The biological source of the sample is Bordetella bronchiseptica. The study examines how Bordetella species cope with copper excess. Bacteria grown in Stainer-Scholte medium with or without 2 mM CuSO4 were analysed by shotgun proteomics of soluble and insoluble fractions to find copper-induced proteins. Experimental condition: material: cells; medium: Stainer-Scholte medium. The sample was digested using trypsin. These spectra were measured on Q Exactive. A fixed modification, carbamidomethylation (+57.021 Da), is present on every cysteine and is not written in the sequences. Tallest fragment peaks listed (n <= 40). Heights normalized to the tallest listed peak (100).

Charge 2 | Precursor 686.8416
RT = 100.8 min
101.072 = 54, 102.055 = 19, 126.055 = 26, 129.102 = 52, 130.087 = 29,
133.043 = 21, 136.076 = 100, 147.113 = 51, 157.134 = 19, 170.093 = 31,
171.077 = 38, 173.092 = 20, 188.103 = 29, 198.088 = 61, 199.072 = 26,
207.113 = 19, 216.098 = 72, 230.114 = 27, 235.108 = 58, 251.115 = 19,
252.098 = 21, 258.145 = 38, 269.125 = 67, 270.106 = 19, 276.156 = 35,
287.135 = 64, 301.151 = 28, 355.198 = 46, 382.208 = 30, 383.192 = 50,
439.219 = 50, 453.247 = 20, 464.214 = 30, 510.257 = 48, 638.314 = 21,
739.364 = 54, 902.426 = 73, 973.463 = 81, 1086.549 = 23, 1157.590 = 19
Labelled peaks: y1 at 147.113; y2 at 276.156; y3 at 439.219; y4 at 510.257; y5 at 638.314; y6 at 739.364; y7 at 902.426; y8 at 973.463; y9 at 1086.549; y10 at 1157.590; b2 at 216.098; b3 at 287.135; y1-H2O at 129.102; y1-NH3 at 130.087; y2-H2O at 258.145; b2-H2O at 198.088; b2-NH3 at 199.072; b3-H2O at 269.125; b3-NH3 at 270.106; b4-H2O at 382.208; b4-NH3 at 383.192; b5-H2O at 453.247; a1 at 101.072; a2 at 188.103; int AY-CO at 207.113; int TQ at 230.114; int AY at 235.108; int TQA at 301.151; int AYTQ at 464.214; imm E at 102.055; imm Y at 136.076
Top hit: QSALAYTQAYEK (secure, 99%)
Formula: C61H93N15O21 | Precursor mass error: +1.2 ppm | Intensity explained: 85% | Bonds covered: 10 of 11 | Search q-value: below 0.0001 | Neutral mass: 1371.669 Da